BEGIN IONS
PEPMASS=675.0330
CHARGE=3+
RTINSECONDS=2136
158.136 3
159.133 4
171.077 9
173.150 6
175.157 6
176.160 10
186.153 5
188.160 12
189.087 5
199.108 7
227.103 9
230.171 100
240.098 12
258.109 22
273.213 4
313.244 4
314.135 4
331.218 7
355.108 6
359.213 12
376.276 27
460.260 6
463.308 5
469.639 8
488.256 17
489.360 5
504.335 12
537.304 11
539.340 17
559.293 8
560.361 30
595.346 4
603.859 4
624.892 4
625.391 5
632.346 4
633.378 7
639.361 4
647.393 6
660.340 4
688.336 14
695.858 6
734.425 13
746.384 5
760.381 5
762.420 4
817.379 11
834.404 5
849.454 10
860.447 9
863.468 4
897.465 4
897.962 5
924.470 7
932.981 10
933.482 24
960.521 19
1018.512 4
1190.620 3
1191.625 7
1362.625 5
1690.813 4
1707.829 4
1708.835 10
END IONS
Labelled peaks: 504.335 [y2 +K(tmt)Q]; 633.378 [y3 +E]; 762.420 [y4 +E]; 849.454 [y5 +S]; 603.859 [y6(2+) +K(tmt)]; 359.213 [b1 +(tmt)-E]; 488.256 [b2 +E]; 559.293 [b3 +A]; 688.336 [b4 +E]; 817.379 [b5 +E]; 695.858 [b8(2+) +K(tmt)SE]; 760.381 [b9(2+) +E]; 595.346 [y6-NH3(2+)]; 331.218 [a1]; 460.260 [a2]; 660.340 [a4]; 230.171 [cleaved tag]
Putative peptide: (tmt)-EEAEEK(tmt)SEEK(tmt)Q
Posterior probability: 99%
Calculated monoisotopic mass: 2022.0726 Da | Precursor error: +2.3 ppm | Backbone bonds with an ion: 9 of 10 | Observed mass: 2022.077 Da | Stretches of unproven order: K10-Q11

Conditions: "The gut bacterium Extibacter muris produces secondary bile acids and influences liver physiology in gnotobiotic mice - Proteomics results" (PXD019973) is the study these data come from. Species sampled: Mus musculus. Protease used: trypsin. MS instrument: Q Exactive HF.